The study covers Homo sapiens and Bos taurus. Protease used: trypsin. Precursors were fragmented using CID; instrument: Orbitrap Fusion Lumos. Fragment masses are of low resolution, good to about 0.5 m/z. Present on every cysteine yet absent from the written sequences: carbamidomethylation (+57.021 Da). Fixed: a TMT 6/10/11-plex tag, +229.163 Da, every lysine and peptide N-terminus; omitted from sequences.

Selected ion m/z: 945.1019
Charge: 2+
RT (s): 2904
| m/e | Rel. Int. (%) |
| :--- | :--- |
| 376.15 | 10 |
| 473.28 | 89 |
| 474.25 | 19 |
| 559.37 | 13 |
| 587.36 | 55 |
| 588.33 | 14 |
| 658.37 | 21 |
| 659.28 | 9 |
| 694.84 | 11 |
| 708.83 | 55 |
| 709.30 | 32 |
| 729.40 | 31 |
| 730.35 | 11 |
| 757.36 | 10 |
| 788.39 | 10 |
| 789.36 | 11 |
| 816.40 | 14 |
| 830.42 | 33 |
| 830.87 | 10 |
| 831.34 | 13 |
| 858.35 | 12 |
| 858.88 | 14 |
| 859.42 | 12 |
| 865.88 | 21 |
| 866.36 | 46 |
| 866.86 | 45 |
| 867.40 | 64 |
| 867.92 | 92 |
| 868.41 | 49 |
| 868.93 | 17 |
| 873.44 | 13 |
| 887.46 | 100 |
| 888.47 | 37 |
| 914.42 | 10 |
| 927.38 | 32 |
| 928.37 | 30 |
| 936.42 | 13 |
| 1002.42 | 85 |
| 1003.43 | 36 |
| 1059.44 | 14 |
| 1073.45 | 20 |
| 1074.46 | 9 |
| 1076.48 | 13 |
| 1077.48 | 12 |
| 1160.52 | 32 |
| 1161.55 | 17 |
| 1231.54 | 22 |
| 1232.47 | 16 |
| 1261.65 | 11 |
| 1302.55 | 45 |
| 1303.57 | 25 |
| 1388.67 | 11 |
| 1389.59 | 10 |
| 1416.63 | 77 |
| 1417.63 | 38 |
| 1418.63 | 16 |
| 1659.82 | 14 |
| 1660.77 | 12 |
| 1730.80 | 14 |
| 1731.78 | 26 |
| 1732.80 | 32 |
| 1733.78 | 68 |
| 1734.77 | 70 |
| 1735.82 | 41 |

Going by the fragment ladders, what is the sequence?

The 2+ precursor ion, m/z 945.1019, has neutral mass 1888.189 Da.

y series, read from the C-terminus, starting from water plus a proton (19.018):
y1 376.15: +357.13 = K(+229.16)
y2 473.28: +97.13 = P
y3 830.42: +357.14 = K(+229.16)
y4 887.46: +57.04 = G
y? 1073.45: +185.99 = a mass that would fit W, or A + D, or E + G, or S + V
y? 1160.52: +87.07 = S
y? 1231.54: +71.02 = A
y? 1302.55: +71.01 = A
Last y -> MH+ (whole peptide): 586.65 = K(+229.16) with the terminal +229.16

b ladder from the N-terminus, baseline proton = 1.007:
b1 587.36: +586.35 = K(+229.16) with the terminal +229.16
b2 658.37: +71.01 = A
b3 729.40: +71.03 = A
b4 816.40: +87.00 = S
b5 873.44: +57.04 = G
b6 1002.42: +128.98 = E
b7 1059.44: +57.02 = G
b8 1416.63: +357.19 = K(+229.16)
From the final b ion to the full peptide (MH+, water subtracted): 454.56 = a mass that would fit K(+229.16) + P

The matching peptide is KAASGEGKPK; 1888.192 Da is its calculated mass.

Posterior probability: 99%
Labelled peaks: 376.15: y1+, 473.28: y2+, 474.25: y2+ isotope, 559.37: a1+, 587.36: b1+, 588.33: b1+ isotope, 658.37: b2+, 659.28: b2+ isotope, 708.83: b8++, 729.40: b3+, 730.35: b3+ isotope, 757.36: b9++, 788.39: a4+, 816.40: b4+, 830.42: y3+, 873.44: b5+, 887.46: y4+, 888.47: y4+ isotope, 1002.42: b6+, 1003.43: b6+ isotope, 1059.44: b7+, 1073.45: y6+, 1074.46: y6+ isotope, 1160.52: y7+, 1161.55: y7+ isotope, 1231.54: y8+, 1232.47: y8+ isotope, 1302.55: y9+, 1303.57: y9+ isotope, 1416.63: b8+, 1417.63: b8+ isotope